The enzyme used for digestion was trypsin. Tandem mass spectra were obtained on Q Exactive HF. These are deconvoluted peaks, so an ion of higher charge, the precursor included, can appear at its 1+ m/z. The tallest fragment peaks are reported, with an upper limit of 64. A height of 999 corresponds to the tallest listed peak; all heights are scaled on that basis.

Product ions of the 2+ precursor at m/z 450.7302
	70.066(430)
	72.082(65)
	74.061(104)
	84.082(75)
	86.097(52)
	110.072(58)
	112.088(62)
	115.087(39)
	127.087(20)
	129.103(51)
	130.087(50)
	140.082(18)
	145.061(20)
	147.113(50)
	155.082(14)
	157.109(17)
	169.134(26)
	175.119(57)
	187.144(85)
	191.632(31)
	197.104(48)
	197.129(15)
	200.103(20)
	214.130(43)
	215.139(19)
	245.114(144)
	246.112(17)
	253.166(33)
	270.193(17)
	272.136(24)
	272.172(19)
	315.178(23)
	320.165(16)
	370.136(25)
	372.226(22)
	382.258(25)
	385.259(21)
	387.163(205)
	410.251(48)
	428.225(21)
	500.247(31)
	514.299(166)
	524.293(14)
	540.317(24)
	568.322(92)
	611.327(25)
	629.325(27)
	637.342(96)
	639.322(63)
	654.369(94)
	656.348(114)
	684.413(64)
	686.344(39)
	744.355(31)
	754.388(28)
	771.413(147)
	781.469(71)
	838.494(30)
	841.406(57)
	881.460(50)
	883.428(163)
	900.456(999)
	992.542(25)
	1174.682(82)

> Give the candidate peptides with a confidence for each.
RDDLRPE
How sure: 0.99
Next best: none close

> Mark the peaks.
70.07 = P immonium, 86.10 = L/I immonium, 112.09 = R-17 immonium, 245.11 = y2, 272.14 = b2, 320.17 = b5-17^2+, 370.14 = b3-17, 387.16 = b3, 500.25 = b4, 514.30 = y4, 629.33 = y5, 639.32 = b5-17, 656.35 = b5, 744.36 = y6, 900.46 = p

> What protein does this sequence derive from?
SnoaL-like domain-containing protein (SRIMR7_02430, A0ABY3YUI3), residues 144 to 150.

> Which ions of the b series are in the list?
b2, b3, b4 and b5.

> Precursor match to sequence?
The theoretical m/z is 450.7303, which gives an error of -0.3 ppm.

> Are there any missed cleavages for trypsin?
The number of missed sites is 1: after R1.